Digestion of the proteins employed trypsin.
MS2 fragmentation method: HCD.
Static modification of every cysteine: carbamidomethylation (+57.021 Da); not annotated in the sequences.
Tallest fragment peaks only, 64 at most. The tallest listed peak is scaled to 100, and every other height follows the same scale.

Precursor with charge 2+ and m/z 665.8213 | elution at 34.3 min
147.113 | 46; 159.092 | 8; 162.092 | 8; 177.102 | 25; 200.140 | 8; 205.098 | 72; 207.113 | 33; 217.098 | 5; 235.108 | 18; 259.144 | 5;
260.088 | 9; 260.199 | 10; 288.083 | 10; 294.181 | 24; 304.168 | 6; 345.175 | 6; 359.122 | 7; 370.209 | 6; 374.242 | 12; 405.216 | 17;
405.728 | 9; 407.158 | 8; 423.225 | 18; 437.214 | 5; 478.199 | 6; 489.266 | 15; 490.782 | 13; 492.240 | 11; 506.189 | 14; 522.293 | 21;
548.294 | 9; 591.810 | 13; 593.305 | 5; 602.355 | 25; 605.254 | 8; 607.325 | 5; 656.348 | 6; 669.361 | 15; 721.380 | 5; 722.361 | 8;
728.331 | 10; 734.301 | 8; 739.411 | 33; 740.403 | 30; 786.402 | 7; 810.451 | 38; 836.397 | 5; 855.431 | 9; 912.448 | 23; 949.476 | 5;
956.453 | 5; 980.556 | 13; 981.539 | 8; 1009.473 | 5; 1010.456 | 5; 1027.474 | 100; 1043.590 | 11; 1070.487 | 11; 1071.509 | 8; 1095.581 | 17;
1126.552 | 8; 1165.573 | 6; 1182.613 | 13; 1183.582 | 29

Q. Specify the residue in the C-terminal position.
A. The residue is lysine (K).

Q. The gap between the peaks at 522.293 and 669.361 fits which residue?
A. They sit 147.068 apart, and that matches phenylalanine (F) (residue mass 147.068).

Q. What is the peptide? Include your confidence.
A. {"FGVN(+0.98)GDAFVEFK": "99%"}

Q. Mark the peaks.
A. 147.113 [y1+] | 294.181 [y2+] | 423.225 [y3+] | 522.293 [y4+] | 669.361 [y5+] | 740.403 [y6+] | 855.431 [y7+] | 912.448 [y8+] | 1027.474 [y9+] | 1126.552 [y10+] | 1183.582 [y11+] | 205.098 [b2+] | 304.168 [b3+] | 405.216 [y3-H2O+] | 1009.473 [y9-H2O+] | 1010.456 [y9-NH3+] | 177.102 [a2+] | 288.083 [N(+0.98)GD internal] | 359.122 [N(+0.98)GDA internal]